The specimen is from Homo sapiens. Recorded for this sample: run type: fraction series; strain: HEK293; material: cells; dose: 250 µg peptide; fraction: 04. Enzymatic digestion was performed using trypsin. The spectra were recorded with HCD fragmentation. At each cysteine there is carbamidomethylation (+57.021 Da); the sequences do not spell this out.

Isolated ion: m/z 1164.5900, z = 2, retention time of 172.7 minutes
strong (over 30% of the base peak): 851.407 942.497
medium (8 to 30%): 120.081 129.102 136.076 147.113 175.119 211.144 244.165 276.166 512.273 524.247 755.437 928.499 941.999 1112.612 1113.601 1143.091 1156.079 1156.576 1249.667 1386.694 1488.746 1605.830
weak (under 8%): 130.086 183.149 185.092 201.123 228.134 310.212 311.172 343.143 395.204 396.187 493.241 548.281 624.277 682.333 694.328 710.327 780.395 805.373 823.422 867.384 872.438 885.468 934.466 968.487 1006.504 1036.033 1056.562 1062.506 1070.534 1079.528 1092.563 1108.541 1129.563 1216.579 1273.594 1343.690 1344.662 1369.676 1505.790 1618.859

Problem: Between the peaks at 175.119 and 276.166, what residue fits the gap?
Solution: Peak-to-peak difference 101.047; matches threonine (T), residue mass 101.048.

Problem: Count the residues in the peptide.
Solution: A total of 20 residues.

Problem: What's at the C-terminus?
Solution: Residue: arginine (R).

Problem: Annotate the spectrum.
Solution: 175.119 -> y1, 276.166 -> y2, 942.497 -> y9, 1112.612 -> y11, 1249.667 -> y12, 1505.790 -> y14, 1618.859 -> y15, 1036.033 -> y18^2+, 1092.563 -> y19^2+, 395.204 -> b3, 524.247 -> b4, 710.327 -> b5, 823.422 -> b6, 1079.528 -> b8, 1216.579 -> b9, 1273.594 -> b10, 1386.694 -> b11, 1488.746 -> y14-NH3, 1062.506 -> b8-NH3, 1369.676 -> b11-NH3, 682.333 -> a5, 1156.079 -> precursor-NH3^2+, 183.149 -> int(IP-CO), 211.144 -> int(IP), 1156.576 -> precursor-NH3^2+ isotope

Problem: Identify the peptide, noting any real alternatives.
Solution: [Carbamyl]-TLHEWLQQHGIPGLQGVDTR, confident, 99%

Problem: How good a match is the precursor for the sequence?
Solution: The calculated value is m/z 1164.5958, and the resulting error is -5.0 ppm.

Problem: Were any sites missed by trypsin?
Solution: No missed cleavages.

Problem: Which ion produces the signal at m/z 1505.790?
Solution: The peak at m/z 1505.790 is the ion y14, which here means the last 14 residues (QQHGIPGLQGVDTR), charge 1+.